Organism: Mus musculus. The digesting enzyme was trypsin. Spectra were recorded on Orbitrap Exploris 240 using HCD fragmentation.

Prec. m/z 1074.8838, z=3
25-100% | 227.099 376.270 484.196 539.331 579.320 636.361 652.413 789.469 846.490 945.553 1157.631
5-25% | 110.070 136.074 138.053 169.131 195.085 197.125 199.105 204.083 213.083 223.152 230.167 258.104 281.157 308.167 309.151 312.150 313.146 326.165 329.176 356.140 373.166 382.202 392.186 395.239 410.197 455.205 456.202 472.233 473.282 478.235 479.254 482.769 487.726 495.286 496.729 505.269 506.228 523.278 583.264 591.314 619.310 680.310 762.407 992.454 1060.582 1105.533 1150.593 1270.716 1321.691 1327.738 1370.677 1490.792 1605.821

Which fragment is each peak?
110.070	immonium H
136.074	immonium Y
169.131	a2
195.085	internal GH
197.125	b2
199.105	internal PE-CO
213.083	internal PD
227.099	internal PE
230.167	cleaved tag
258.104	internal EQ
308.167	internal GHL
309.151	internal PPN
312.150	internal PDV
313.146	internal PNT
326.165	b3
329.176	internal NTL
356.140	internal PEE
376.270	y1
395.239	y4 2+
410.197	internal PPNT
455.205	b4
473.282	y6 2+
484.196	internal PEEQ
506.228	internal PDVGH
523.278	internal PPNTL
539.331	y2
579.320	y8 2+
583.264	b5
619.310	internal PDVGHL
636.361	internal PPNTLI
652.413	y3
680.310	b6
789.469	y4
846.490	y5
945.553	y6
992.454	b9
1060.582	y7
1105.533	b10
1157.631	y8
1270.716	y9
1327.738	y10
1490.792	y11
1605.821	y12

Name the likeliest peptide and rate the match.
VPEEQPPNTLIGSLAADYGLPDVGHLYK(tmt) (99%)